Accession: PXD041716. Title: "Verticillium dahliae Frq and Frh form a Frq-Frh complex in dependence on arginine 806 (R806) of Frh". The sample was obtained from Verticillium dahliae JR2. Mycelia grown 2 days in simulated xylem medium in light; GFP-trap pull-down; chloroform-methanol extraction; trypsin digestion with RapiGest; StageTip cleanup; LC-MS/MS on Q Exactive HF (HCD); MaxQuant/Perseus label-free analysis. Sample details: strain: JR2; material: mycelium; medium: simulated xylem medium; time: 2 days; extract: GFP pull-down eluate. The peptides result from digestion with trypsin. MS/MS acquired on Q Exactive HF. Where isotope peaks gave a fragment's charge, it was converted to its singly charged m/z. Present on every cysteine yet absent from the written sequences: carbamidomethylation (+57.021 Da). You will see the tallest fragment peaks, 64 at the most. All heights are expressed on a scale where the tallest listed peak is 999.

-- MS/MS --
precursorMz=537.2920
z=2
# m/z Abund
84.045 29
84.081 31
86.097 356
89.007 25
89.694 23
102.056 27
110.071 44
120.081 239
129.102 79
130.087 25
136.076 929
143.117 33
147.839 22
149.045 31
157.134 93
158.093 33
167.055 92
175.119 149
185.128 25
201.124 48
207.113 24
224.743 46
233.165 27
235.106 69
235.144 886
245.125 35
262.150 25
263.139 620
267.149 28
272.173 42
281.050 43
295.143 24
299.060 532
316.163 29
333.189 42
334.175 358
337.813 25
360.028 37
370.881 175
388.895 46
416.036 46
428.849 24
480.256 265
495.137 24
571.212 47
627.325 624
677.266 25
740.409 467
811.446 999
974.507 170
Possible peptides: {"VYALFFASR": "99%"}
Modifications: none
Elemental formula: C53H76N12O12
Calculated monoisotopic mass: 1072.5706 Da
Mass error: -1.0 ppm
Share of listed intensity explained: 79%
Cleavages seen: 8 of 8
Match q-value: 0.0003
Species: Verticillium dahliae
Precursor neutral mass: 1072.569 Da
Stretches of unproven order: none
Matched peaks: 86.097: immonium L/I | 120.081: immonium F | 136.076: immonium Y | 157.134: AL-CO internal | 158.093: y1-NH3 | 175.119: y1 | 185.128: AL internal | 207.113: YA-CO internal | 235.106: YA internal | 235.144: a2 | 262.150: y2 | 263.139: b2 | 267.149: FF-CO internal | 295.143: FF internal | 316.163: b3-H2O | 333.189: y3 | 334.175: b3 | 480.256: y4 | 627.325: y5 | 740.409: y6 | 811.446: y7 | 974.507: y8